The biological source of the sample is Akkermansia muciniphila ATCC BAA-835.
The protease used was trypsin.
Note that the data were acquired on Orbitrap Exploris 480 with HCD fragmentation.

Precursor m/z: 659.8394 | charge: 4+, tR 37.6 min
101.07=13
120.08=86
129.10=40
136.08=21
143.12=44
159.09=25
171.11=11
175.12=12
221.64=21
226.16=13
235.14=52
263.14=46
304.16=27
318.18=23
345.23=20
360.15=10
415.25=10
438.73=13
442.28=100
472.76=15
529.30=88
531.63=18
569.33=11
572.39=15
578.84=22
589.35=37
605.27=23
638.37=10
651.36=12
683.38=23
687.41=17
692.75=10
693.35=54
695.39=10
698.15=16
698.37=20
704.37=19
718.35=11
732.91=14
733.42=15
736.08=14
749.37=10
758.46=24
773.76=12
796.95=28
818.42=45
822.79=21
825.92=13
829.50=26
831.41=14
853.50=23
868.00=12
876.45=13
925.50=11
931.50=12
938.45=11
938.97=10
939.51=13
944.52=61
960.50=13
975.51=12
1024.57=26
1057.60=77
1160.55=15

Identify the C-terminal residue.
Arginine, symbol R.

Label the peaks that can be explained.
immonium Q 101.07 | immonium F 120.08 | b2^2 129.10 | immonium Y 136.08 | immonium W 159.09 | y1 175.12 | y2 304.16 | int(PFD) 360.15 | b7^2 438.73 | y4 605.27 | y10^2 693.35 | y5 718.35 | y12^2 831.41 | b7 876.45 | y14^2 938.45 | y8 1160.55

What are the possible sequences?
KKPYPFDVFEPKWQQIWDER - 99%
Another precursor seems to contribute: GLFLIDKDGIVRHQLINDFPLGR (4+), giving b2 171.11 | b3 318.18 | y3 345.23 | y4 442.28 | y5 589.35 | y6 704.37 | y7 818.42 | y8 931.50